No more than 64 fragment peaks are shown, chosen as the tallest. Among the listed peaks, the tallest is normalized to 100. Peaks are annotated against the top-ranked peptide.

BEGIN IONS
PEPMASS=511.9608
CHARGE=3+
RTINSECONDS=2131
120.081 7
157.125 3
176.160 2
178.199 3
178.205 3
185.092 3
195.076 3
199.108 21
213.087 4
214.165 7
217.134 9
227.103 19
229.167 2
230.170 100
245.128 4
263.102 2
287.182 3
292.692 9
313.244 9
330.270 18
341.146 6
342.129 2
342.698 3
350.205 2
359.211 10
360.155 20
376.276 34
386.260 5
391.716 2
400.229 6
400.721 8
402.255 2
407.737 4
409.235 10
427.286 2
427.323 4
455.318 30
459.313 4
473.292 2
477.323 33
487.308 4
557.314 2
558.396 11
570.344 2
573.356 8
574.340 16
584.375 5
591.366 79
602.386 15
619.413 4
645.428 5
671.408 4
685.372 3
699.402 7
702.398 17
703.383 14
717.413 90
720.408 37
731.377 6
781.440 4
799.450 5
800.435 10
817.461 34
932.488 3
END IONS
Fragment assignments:
376.276 y_1
477.323 y_2
591.366 y_3
720.408 y_4
817.461 y_5
409.235 y_5++
932.488 y_6
455.318 b_2
602.386 b_3
717.413 b_4
359.211 b_4++
407.737 b_5++
459.313 y_2-H2O
573.356 y_3-H2O
574.340 y_3-NH3
287.182 y_3-H2O++
702.398 y_4-H2O
703.383 y_4-NH3
799.450 y_5-H2O
800.435 y_5-NH3
400.229 y_5-H2O++
400.721 y_5-NH3++
584.375 b_3-H2O
292.692 b_3-H2O++
699.402 b_4-H2O
350.205 b_4-H2O++
330.270 a_1
427.323 a_2
185.092 internal DP-CO
199.108 internal PE-CO
213.087 internal DP
217.134 internal PF-CO
227.103 internal PE
245.128 internal PF
263.102 internal FD
341.146 internal PEN
342.129 internal DPE
360.155 internal PFD
120.081 Imm-F
230.170 tag ion
Leading candidate: [TMT6plex]-KPFDPENTK[TMT6plex]
Conf.: possible, 60%
Other contenders: K[TMT6plex]PFDPENTK[TMT6plex] - unlikely, 35%
Protein's organism: Mus musculus
Observed mass: 1532.861 Da

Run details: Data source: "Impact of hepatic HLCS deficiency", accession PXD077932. This one is from Mus musculus. Protein cleavage by trypsin. Instrument: Orbitrap Fusion Lumos; fragmentation: HCD.